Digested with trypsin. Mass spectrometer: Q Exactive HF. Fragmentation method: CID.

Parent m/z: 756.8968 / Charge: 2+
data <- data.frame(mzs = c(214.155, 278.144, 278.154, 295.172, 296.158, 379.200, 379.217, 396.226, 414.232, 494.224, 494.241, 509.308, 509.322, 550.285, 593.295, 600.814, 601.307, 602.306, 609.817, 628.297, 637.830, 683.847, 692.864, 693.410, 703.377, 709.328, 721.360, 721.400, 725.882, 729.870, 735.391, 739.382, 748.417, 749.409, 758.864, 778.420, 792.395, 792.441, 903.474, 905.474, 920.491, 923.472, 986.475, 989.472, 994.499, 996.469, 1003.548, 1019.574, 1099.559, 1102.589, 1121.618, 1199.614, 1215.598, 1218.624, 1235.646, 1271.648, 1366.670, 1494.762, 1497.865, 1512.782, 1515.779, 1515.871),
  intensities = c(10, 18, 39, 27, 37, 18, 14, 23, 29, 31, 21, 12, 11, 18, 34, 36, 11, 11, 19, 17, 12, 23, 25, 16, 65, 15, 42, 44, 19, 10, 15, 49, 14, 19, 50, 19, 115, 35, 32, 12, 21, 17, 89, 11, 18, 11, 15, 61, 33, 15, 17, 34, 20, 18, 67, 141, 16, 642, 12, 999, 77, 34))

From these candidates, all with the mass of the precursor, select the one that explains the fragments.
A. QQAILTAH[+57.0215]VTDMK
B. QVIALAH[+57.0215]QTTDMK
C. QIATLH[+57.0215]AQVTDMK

Answer: C
Matched b and y fragment ions: 9 for A, 7 for B and 19 for C.

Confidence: probable
Marked peaks: 214.155 a2 | 278.154 y2 | 295.172 b3-H2O | 296.158 b3-NH3 | 396.226 b4-H2O | 414.232 b4 | 494.224 y4 | 509.308 b5-H2O | 550.285 y9^2 | 593.295 y5 | 600.814 y10^2 | 609.817 b11-NH3^2 | 683.847 b12^2 | 692.864 y12^2 | 693.410 a6 | 703.377 b6-H2O | 721.360 y6 | 721.400 b6 | 792.395 y7 | 792.441 b7 | 903.474 b8-NH3 | 920.491 b8 | 986.475 y8 | 1019.574 b9 | 1099.559 y9 | 1102.589 b10-H2O | 1218.624 b11-NH3 | 1235.646 b11 | 1271.648 y11 | 1366.670 b12 | 1512.782 precursor